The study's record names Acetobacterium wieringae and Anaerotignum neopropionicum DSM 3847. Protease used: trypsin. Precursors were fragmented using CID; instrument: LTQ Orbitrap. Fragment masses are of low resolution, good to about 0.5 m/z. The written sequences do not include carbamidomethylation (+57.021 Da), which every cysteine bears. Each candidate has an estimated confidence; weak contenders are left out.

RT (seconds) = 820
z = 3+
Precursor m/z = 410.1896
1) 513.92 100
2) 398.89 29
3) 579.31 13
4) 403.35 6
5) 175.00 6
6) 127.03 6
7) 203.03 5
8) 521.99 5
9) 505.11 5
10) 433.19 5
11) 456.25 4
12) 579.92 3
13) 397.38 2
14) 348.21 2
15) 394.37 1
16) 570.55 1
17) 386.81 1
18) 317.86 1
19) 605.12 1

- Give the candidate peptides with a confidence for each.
  AMDDYKAETGK, probability 99%

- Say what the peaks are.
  [(398.89, "y7²⁺"), (456.25, "y8²⁺"), (513.92, "y9²⁺"), (579.31, "y10²⁺"), (203.03, "b2"), (433.19, "b4"), (175.00, "a2")]